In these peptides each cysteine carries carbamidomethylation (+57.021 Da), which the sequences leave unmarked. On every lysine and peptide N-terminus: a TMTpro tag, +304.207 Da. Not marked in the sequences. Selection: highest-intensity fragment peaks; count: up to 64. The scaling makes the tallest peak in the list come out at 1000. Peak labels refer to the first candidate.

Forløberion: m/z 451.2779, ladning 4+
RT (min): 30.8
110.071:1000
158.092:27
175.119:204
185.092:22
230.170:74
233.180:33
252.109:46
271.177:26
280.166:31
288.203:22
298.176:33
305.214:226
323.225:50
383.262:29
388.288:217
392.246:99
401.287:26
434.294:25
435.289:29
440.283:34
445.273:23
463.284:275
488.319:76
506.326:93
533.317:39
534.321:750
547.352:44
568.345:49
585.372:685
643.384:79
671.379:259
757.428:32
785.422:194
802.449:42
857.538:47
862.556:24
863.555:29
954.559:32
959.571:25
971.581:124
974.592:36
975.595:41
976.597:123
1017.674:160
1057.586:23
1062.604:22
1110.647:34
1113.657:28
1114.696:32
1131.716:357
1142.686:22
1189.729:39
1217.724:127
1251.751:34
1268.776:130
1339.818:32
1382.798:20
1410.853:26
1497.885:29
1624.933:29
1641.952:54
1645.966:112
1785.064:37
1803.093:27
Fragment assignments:
110.07 → imm(H)
158.09 → y1-NH3
175.12 → y1
185.09 → internal PS
252.11 → internal HN
271.18 → y2-NH3
280.17 → internal PSL-H2O
288.20 → y2
298.18 → internal PSL
305.21 → whole tag
392.25 → b1
401.29 → y3
435.29 → a2
445.27 → b2-H2O
463.28 → b2
488.32 → y4
506.33 → a3
534.32 → b3
547.35 → internal NK
568.35 → y5-NH3
585.37 → y5
643.38 → a4
671.38 → b4
757.43 → a5
785.42 → b5
1017.67 → y6
1114.70 → y7-NH3
1131.72 → y7
1189.73 → a6
1217.72 → b6
1251.75 → y8-NH3
1268.78 → y8
1339.82 → y9
1410.85 → y10
Leading candidate: SAAHNKPSLIR (firm, 99%)
Elemental formula: C67[13C]14H138N20[15N]4O21
Monoisotopic mass: 1801.0819 Da
Mass error: +0.3 ppm
Explained intensity: 78%
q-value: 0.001
Source protein: Cullin-associated NEDD8-dissociated protein 1 (Cand1, P97536)
Location: 1032-1042
Residues whose order the peaks leave open: none

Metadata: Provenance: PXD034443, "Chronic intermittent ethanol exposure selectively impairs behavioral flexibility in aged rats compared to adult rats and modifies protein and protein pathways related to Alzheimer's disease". Species of origin: Rattus norvegicus. Experimental condition: material: hippocampus; time: young adult (8 weeks old at start); tmt mix: ethanol gavage and water gavage rats; fraction: 14. enzyme=trypsin. Instrument | Q Exactive HF.